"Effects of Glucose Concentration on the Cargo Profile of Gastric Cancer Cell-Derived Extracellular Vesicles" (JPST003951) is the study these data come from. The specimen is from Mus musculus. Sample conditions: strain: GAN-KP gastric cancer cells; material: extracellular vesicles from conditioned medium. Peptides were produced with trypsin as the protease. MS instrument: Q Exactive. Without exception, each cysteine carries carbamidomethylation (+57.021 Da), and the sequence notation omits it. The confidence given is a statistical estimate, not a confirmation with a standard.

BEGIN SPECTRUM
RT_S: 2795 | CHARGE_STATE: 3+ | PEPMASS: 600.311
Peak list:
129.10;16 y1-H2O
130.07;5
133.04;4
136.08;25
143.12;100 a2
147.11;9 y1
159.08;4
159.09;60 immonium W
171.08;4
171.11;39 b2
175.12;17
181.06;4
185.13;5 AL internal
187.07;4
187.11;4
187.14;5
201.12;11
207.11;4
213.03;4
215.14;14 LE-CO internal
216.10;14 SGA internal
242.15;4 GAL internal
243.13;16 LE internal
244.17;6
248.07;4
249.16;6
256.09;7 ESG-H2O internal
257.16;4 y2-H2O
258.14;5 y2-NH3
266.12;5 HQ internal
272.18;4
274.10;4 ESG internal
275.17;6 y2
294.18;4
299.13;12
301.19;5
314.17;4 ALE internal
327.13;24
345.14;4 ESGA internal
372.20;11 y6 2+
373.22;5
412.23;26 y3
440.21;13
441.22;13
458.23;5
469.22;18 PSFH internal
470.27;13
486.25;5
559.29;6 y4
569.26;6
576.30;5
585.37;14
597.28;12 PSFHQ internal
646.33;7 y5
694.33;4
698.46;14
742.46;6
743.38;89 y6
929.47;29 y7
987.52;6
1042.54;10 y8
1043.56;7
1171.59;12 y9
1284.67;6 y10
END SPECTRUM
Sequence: AVESGALELWPSFHQK, probability 0.99
Formula: C83H123N21O24
Calculated mass: 1797.9050 Da
Share of listed intensity explained: 66%
Bond coverage: 11 of 15
Order taken from the database: A1-V2, E3-A6